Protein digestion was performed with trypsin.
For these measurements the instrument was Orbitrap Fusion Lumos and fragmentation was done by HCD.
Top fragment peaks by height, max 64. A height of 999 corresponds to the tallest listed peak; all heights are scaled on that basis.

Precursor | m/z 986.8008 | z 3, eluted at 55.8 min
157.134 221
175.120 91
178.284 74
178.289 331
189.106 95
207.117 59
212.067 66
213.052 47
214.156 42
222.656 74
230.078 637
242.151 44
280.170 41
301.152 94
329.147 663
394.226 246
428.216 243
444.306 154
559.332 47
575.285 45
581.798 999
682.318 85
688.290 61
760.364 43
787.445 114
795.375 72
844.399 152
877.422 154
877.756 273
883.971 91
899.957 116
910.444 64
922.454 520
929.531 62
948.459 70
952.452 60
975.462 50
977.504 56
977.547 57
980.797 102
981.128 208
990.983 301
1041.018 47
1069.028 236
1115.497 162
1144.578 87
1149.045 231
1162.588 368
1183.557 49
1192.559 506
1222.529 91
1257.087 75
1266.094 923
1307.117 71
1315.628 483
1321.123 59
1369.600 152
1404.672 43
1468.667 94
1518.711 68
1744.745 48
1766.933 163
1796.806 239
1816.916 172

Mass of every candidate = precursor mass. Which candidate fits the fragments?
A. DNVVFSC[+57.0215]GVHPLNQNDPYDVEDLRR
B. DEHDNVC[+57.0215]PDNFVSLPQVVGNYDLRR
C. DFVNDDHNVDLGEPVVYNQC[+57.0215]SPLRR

Which one? A, DNVVFSC[+57.0215]GVHPLNQNDPYDVEDLRR. Matches among the b and y ions: 23 for A, 5 for B and 3 for C.

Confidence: 0.99
Explained peaks: 175.120 [y1]; 444.306 [y3]; 222.656 [y3^2+]; 559.332 [y4]; 280.170 [y4^2+]; 787.445 [y6]; 394.226 [y6^2+]; 1162.588 [y9]; 581.798 [y9^2+]; 760.364 [y12^2+]; 922.454 [y15^2+]; 990.983 [y16^2+]; 1069.028 [y18^2+]; 1149.045 [y19^2+]; 1192.559 [y20^2+]; 1266.094 [y21^2+]; 1315.628 [y22^2+]; 877.422 [y22^3+]; 910.444 [y23^3+]; 948.459 [y24^3+]; 230.078 [b2]; 329.147 [b3]; 428.216 [b4]; 575.285 [b5]; 1115.497 [b10]; 1796.806 [b16]; 1144.578 [y9-H2O]; 1183.557 [y20-H2O^2+]; 1257.087 [y21-H2O^2+]; 1307.117 [y22-NH3^2+]; 212.067 [b2-H2O]; 213.052 [b2-NH3]; 301.152 [a3]; 980.797 [p-H2O^3+]; 981.128 [p-NH3^3+]; 682.318 [PLNQND internal]; 877.756 [y22^3+ M+1]